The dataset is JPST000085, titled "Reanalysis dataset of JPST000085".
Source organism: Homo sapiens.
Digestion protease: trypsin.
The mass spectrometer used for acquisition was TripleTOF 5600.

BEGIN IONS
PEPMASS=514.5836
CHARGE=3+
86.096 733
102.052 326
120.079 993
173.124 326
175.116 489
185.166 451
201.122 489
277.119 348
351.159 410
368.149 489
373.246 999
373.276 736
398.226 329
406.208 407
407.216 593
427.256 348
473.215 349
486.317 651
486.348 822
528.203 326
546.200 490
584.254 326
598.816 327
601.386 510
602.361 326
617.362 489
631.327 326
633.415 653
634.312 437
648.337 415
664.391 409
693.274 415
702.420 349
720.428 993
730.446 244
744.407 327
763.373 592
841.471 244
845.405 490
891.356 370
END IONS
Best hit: EAGQC(cam)FESFLVVR - 99%
PTMs: carbamidomethylation on C5
Chemical formula: C68H104N18O21S
Monoisotopic mass: 1540.7344 Da
Mass error: -3.5 ppm
Intensity explained: 33%
Backbone bonds with an ion: 6 of 12
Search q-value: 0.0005
Precursor neutral mass: 1540.729 Da
Peak labels: 86.096 L/I immonium, 120.079 F immonium, 175.116 y1, 486.348 y4, 546.200 b5, 633.415 y5, 634.312 y10-NH3^2, 693.274 b6, 702.420 y6-H2O, 720.428 y6